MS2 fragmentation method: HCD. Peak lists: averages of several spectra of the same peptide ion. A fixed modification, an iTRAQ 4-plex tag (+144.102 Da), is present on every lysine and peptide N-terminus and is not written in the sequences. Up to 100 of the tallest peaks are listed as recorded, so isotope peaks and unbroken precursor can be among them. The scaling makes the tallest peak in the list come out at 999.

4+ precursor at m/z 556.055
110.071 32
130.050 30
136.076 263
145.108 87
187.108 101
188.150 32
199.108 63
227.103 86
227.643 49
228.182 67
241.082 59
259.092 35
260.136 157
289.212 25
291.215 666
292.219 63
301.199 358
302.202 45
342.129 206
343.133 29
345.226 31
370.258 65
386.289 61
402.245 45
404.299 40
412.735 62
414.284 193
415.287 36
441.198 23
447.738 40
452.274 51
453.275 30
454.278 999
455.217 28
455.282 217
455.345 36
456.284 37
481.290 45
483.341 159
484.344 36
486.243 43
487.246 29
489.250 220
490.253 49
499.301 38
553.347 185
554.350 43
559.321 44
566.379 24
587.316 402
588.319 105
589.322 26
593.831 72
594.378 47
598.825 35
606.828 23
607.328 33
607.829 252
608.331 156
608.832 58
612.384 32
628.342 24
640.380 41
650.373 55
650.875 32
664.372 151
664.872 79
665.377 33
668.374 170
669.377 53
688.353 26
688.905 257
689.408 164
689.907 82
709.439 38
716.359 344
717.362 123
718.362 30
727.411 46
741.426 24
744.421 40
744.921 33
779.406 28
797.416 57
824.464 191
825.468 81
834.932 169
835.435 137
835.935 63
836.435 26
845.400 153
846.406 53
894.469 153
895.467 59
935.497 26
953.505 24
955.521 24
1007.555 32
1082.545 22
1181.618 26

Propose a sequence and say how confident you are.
{"DLDVEEPKLPEDVYK": "secure"}

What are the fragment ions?
y1 291.215
y2 454.278
y2(2+) 227.643
y3 553.347
y4 668.374
y5 797.416
y6 894.469
y6(2+) 447.738
y7 1007.555
y8(2+) 640.380
y9(2+) 688.905
b1 260.136
b4 587.316
b5 716.359
b6 845.400
b8(2+) 607.829
b9(2+) 664.372
b12(2+) 834.932
y5-18 779.406
y10-18(2+) 744.421
b8-18(2+) 598.825
a2 345.226
a4 559.321
internal EP-28 199.108
internal EP 227.103
internal EE-18 241.082
internal EE 259.092
internal PED 342.129
internal PK 370.258
internal KL 386.289
internal PEDV 441.198
internal VEEP 455.217
internal EPK-18 481.290
internal PKL 483.341
internal EPK 499.301
internal EPKL 612.384
internal EEPK 628.342
internal PKLPE 709.439
internal PKLPED 824.464
immonium Y 136.076
intact tag 145.108
y1 iso1 292.219
internal PED iso1 343.133
y2 iso1 455.282
y2 iso2 456.284
internal PKL iso1 484.344
y3 iso1 554.350
b4 iso1 588.319
b4 iso2 589.322
b8(2+) iso1 608.331
b8(2+) iso2 608.832
b9(2+) iso1 664.872
b9(2+) iso2 665.377
y4 iso1 669.377
y9(2+) iso1 689.408
y9(2+) iso2 689.907
b5 iso1 717.362
b5 iso2 718.362
y10-18(2+) iso1 744.921
internal PKLPED iso1 825.468
b12(2+) iso1 835.435
b12(2+) iso2 835.935
b12(2+) iso3 836.435
b6 iso1 846.406
y6 iso1 895.467

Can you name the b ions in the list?
b1, b4, b5, b6, b8, b9 and b12.